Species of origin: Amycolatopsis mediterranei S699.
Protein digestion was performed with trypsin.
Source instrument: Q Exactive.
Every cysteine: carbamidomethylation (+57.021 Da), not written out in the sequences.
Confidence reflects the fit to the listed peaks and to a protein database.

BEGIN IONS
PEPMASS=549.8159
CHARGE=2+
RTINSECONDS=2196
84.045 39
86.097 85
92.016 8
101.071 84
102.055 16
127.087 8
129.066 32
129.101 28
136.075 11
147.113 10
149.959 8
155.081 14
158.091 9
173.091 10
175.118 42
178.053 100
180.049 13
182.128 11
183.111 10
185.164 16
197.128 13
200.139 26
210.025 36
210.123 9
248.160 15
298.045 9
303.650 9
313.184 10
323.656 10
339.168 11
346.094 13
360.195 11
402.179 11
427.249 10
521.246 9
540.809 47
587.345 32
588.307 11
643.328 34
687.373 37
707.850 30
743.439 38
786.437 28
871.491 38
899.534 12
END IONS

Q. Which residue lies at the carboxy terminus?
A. R, arginine.

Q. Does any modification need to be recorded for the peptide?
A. Nope.

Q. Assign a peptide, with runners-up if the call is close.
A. QALVVLDNAR 99%

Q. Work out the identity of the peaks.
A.
175.118: y1
360.195: y3
588.307: y5
687.373: y6
786.437: y7
899.534: y8
313.184: b3
158.091: y1-NH3
101.071: a1
540.809: precursor-H2O++
427.249: int VVLD
84.045: Q-NH3 immonium
86.097: L/I immonium